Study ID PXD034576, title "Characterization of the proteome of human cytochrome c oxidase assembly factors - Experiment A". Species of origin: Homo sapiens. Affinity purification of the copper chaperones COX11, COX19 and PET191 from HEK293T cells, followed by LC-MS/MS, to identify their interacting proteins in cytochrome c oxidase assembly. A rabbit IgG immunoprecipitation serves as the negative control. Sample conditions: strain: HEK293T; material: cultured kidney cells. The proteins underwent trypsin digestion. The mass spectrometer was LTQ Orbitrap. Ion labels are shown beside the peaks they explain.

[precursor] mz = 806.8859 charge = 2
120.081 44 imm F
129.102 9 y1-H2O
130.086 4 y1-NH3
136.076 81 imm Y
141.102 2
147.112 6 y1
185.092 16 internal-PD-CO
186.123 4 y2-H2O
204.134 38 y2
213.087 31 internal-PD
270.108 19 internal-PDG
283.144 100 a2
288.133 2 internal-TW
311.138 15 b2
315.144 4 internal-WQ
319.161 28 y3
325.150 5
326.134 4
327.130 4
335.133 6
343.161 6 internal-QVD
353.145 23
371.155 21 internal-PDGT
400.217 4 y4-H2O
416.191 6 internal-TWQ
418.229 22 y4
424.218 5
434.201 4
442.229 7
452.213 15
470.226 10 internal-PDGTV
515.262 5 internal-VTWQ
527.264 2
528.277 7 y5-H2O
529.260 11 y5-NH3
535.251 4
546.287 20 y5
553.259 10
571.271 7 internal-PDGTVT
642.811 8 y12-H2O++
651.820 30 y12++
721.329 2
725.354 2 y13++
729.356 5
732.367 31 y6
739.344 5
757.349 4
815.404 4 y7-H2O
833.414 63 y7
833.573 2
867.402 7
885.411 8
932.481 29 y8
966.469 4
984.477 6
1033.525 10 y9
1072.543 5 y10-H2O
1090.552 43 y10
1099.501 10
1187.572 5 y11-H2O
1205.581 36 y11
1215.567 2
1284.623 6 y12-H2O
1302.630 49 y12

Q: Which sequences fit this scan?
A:
1. YFPDGTVTWQVDGK, confident, 99%

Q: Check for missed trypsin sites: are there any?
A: No site was missed.